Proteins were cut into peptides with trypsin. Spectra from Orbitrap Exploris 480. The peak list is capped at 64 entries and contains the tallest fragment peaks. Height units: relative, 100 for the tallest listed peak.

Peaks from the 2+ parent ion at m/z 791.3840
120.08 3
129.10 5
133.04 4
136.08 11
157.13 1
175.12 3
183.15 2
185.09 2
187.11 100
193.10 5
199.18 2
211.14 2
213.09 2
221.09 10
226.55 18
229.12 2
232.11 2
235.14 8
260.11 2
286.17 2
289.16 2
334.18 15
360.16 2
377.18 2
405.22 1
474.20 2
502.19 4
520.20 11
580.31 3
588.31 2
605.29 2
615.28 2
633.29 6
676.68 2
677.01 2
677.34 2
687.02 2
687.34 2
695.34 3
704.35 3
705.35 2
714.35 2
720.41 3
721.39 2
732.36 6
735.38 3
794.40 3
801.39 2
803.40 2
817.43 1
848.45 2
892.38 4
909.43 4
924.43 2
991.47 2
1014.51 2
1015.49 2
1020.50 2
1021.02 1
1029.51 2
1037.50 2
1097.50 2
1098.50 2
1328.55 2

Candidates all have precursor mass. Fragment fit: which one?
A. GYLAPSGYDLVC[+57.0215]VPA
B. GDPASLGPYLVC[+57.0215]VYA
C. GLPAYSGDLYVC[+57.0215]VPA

GYLAPSGYDLVC[+57.0215]VPA (A).

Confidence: 99%
Assigned peaks: [(133.04, "imm(C(cam))"), (136.08, "imm(Y)"), (185.09, "internal PS"), (187.11, "y2"), (193.10, "a2"), (221.09, "b2"), (229.12, "internal DL"), (232.11, "internal VC[+57.0215]-CO"), (260.11, "internal VC[+57.0215]"), (286.17, "y3"), (334.18, "b3"), (520.20, "internal PSGYD"), (633.29, "internal PSGYDL"), (1037.50, "b10")]